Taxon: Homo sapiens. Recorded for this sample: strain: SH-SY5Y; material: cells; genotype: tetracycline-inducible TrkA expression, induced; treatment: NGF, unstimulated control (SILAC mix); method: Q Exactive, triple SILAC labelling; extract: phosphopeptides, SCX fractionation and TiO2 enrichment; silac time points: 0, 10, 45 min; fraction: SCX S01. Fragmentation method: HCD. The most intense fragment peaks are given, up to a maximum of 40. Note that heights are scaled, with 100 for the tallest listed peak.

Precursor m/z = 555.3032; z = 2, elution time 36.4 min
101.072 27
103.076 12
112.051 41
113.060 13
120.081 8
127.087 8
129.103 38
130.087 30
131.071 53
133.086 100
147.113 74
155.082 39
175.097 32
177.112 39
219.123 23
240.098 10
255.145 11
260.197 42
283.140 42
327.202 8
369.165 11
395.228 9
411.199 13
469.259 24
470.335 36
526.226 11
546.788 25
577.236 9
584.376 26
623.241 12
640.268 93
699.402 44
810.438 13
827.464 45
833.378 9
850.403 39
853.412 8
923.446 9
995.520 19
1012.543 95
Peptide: PGQQDNPLLK (prob. 0.99)
Modifications: none
Precursor error: +3.8 ppm
Matched intensity: 68%
Bonds covered: 8 of 9
Protein match: Lysine-specific demethylase 3B (KDM3B, Q7LBC6)
Organism: Homo sapiens
Precursor neutral mass: 1108.592 Da
Residues whose order the peaks leave open: P7-L8
Fragment ions: immonium Q 101.07, a2 127.09, y1-H2O 129.10, y1-NH3 130.09, y1 147.11, b2 155.08, a3 255.15, y2 260.20, b3 283.14, b4 411.20, y8-H2O 2+ 469.26, y4 470.34, b5 526.23, p-NH3 2+ 546.79, y5 584.38, b6-NH3 623.24, b6 640.27, y6 699.40, y7-NH3 810.44, y7 827.46, b8-NH3 833.38, b8 850.40, y9-NH3 995.52, y9 1012.54